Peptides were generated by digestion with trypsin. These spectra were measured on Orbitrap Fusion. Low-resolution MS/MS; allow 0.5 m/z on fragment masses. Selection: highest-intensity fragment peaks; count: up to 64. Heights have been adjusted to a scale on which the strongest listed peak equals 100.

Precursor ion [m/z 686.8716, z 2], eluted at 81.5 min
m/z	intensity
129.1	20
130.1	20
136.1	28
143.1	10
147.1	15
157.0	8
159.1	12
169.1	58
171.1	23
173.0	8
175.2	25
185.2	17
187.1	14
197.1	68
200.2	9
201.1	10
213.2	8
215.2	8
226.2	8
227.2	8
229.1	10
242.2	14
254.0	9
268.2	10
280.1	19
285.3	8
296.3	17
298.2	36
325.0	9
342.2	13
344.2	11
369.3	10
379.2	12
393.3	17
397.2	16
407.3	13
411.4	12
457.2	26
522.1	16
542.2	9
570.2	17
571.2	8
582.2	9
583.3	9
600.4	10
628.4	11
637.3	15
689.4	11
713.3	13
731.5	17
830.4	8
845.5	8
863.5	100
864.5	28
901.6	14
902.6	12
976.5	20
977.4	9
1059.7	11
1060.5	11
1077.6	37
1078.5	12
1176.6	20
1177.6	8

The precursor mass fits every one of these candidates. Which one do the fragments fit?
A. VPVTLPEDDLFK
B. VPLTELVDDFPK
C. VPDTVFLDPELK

Option A.

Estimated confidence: high
Fragment ions:
mz,ion
129.1,y1-H2O+
130.1,y1-NH3+
147.1,y1+
169.1,a2+
197.1,b2+
268.2,a3+
296.3,b3+
369.3,a4+
379.2,b4-H2O+
397.2,b4+
407.3,y3+
522.1,y4+
637.3,y5+
863.5,y7+
864.5,y7+ iso1
976.5,y8+
977.4,y8+ iso1
1060.5,y9-NH3+
1077.6,y9+
1078.5,y9+ iso1
1176.6,y10+
1177.6,y10+ iso1